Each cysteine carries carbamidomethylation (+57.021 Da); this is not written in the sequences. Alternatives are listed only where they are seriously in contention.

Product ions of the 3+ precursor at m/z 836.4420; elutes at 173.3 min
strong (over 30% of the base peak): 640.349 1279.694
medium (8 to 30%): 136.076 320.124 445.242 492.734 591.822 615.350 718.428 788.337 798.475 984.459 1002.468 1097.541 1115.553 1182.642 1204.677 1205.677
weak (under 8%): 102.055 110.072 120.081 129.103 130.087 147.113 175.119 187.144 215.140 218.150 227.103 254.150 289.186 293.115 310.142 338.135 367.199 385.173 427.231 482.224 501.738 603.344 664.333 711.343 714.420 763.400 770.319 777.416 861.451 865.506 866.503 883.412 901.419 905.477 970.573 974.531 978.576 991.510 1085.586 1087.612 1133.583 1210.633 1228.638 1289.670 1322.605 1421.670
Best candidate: LTGAGGGGCGITLLPPDATPLAVEAAK
Est. probability: 99%
Modifications: only the fixed ones; Molecular formula: C109H183N29O36S; Monoisotopic mass: 2506.3101 Da; Error: -2.4 ppm; Share of listed intensity explained: 54%; Cleavages seen: 12 of 26; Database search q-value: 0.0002; Residues the ladder does not order: L1-T2, G3-G10, D17-T19, P20-E24
Peaks accounted for: 147.113 y1; 218.150 y2; 289.186 y3; 798.475 y8; 1085.586 y11; 1182.642 y12; 591.822 y12^2; 1279.694 y13; 640.349 y13^2; 215.140 b2; 788.337 b10; 901.419 b11; 1002.468 b12; 1115.553 b13; 1228.638 b14; 129.103 y1-H2O; 130.087 y1-NH3; 254.150 b3-H2O; 770.319 b10-H2O; 883.412 b11-H2O; 984.459 b12-H2O; 1097.541 b13-H2O; 1210.633 b14-H2O; 187.144 a2; 310.142 internal PPD; 385.173 internal PDAT; 482.224 internal PPDAT; 102.055 imm(E)

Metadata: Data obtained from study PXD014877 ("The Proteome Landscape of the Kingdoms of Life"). Recorded for this sample: organism: Gallus gallus; fraction: high-pH fraction 7. The proteins underwent trypsin digestion. Acquired on Q Exactive with HCD.